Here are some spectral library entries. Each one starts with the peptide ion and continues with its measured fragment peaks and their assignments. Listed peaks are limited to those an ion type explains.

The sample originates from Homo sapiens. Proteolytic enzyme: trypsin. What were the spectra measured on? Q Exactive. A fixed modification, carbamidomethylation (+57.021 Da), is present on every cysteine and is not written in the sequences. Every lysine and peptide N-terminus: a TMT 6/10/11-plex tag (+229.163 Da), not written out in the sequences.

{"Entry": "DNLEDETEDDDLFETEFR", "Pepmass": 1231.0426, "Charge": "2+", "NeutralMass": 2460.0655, "peaks": {"112.086": [207, "Imm-R-NH3"],"120.080": [521, "Imm-F"],"158.091": [453, "y1-NH3+"],"175.117": [738, "y1+"],"230.169": [734, "tag ion"],"231.095": [266, "int(ET)"],"322.185": [999, "y2+"],"345.195": [780, "b1+"],"431.243": [321, "a2+"],"459.238": [691, "b2+"],"544.324": [449, "a3+"],"552.279": [246, "y4+"],"701.364": [350, "b4+"],"816.388": [909, "b5+"],"941.472": [488, "y7+"],"945.424": [411, "b6+"]}}
Certainty: 0.99

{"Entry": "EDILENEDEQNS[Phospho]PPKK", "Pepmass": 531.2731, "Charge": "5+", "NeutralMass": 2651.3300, "peaks": {"216.097": [37, "int(EN-CO)"],"217.081": [34, "int(ED-CO)"],"226.081": [97, "int(EN-H2O)"],"227.065": [55, "int(ED-H2O)"],"230.169": [179, "tag ion"],"243.133": [21, "int(LE)"],"244.092": [55, "int(EN)"],"245.076": [61, "int(ED)"],"309.883": [30, "y4+++"],"331.216": [24, "a1+"],"359.118": [28, "int(NED)"],"359.211": [71, "b1+"],"367.269": [42, "y2++"],"376.274": [120, "y1+"],"415.795": [354, "y3++"],"464.322": [574, "y4++"],"474.238": [999, "b2+"],"498.832": [213, "y5-H3PO4++"],"555.854": [232, "y6-H3PO4++"],"559.327": [91, "a3+"],"587.322": [544, "b3+"],"619.883": [30, "y7-H3PO4++"],"672.410": [25, "a4+"],"684.404": [34, "y8-H3PO4++"],"700.405": [177, "b4+"],"741.917": [23, "y9-H3PO4++"],"829.447": [51, "b5+"],"830.583": [37, "y3+"],"927.638": [25, "y4+"]}}
Certainty: 0.99

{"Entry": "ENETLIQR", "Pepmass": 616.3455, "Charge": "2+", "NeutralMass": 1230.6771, "peaks": {"112.087": [302, "Imm-R-NH3"],"158.092": [416, "y1-NH3+"],"175.119": [999, "y1+"],"230.170": [755, "tag ion"],"286.150": [143, "y2-NH3+"],"303.177": [93, "y2+"],"331.217": [82, "a1+"],"359.213": [153, "b1+"],"473.258": [97, "b2+"],"574.301": [107, "a3+"],"602.297": [305, "b3+"],"630.392": [135, "y5+"],"675.349": [93, "a4+"],"685.333": [144, "b4-H2O+"],"703.344": [509, "b4+"],"788.434": [112, "a5+"],"816.431": [303, "b5+"],"873.475": [151, "y7+"]}}
Certainty: 0.99

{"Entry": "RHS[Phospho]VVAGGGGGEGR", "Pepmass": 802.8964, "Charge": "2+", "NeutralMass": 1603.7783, "peaks": {"112.086": [78, "Imm-R-NH3"],"175.118": [60, "y1+"],"215.113": [39, "y2-NH3+"],"230.170": [67, "tag ion"],"232.140": [181, "y2+"],"386.272": [141, "b1+"],"495.334": [33, "a2+"],"528.764": [46, "b8-NH3++"],"592.351": [81, "b3-H3PO4+"],"646.291": [73, "y8+"],"717.325": [48, "y9+"],"753.909": [999, "parent-H3PO4++"],"816.393": [82, "y10+"],"915.462": [70, "y11+"],"984.485": [163, "y12-H3PO4+"],"1121.543": [188, "y13-H3PO4+"]}}
Certainty: 0.99

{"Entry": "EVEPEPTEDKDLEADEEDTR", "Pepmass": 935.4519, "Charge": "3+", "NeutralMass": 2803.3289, "peaks": {"112.086": [30, "Imm-R-NH3"],"158.092": [75, "y1-NH3+"],"175.118": [190, "y1+"],"199.107": [47, "int(PT)"],"201.086": [24, "int(EA)"],"227.102": [58, "int(EP)"],"229.118": [29, "int(VE)"],"230.169": [448, "tag ion"],"241.081": [34, "int(EE-H2O)"],"245.076": [21, "int(ED)"],"258.155": [20, "y2-H2O+"],"259.092": [19, "int(EE)"],"259.139": [64, "y2-NH3+"],"276.166": [999, "y2+"],"331.217": [168, "a1+"],"359.212": [438, "b1+"],"391.193": [36, "y3+"],"430.285": [105, "a2+"],"443.176": [25, "int(PTED)"],"458.280": [205, "b2+"],"473.292": [30, "int(DK)"],"520.236": [45, "y4+"],"559.328": [121, "a3+"],"587.322": [390, "b3+"],"649.276": [163, "y5+"],"684.375": [41, "b4+"],"775.377": [74, "y11++"],"785.419": [58, "a5+"],"813.416": [137, "b5+"],"835.339": [68, "y7+"],"864.438": [62, "b11++"],"915.455": [39, "int(PTEDKD)"],"964.385": [21, "y8+"],"996.463": [55, "y15++"],"1077.466": [99, "y9+"],"1109.513": [34, "y17++"],"1140.562": [19, "b8+"],"1192.496": [32, "y10+"],"1255.593": [36, "b9+"],"1256.588": [36, "b9+ M+1"]}}
Certainty: 0.99